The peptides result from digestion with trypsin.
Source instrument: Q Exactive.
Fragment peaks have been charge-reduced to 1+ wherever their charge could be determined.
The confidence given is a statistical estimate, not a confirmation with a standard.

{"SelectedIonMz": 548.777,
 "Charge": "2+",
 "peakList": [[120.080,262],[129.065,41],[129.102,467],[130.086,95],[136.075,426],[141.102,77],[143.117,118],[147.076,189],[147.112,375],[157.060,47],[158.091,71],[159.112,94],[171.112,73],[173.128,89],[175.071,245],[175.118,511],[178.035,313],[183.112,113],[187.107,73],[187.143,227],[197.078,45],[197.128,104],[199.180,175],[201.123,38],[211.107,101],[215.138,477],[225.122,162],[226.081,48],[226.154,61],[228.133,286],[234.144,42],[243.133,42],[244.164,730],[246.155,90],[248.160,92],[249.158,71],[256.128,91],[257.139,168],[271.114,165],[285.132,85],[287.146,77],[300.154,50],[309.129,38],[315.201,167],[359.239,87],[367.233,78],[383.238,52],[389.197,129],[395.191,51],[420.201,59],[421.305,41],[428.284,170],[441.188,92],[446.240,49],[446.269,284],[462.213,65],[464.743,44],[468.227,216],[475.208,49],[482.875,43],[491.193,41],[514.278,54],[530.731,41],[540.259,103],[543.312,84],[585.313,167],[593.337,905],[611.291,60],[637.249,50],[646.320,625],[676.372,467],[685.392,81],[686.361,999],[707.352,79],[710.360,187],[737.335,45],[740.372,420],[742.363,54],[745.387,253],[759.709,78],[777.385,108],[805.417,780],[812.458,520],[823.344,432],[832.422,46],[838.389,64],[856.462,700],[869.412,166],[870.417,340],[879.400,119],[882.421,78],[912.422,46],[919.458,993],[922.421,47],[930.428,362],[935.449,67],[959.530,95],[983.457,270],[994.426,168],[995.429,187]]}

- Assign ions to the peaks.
  y1	175.118
y2	246.155
y3	359.239
y4	446.269
y5	593.337
y6	740.372
y7	869.412
y8	983.457
b2	228.133
b8	922.421
y1-NH3	158.091
y6-CH4SO	676.372
y7-CH4SO	805.417
y8-CH4SO	919.458
b2-NH3	211.107
prec-NH3^2	540.259
immonium F	120.080

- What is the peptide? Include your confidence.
    INEM[Oxidation]FSIAR (prob. 99%)

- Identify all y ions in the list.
  y1, y2, y3, y4, y5, y6, y7 and y8.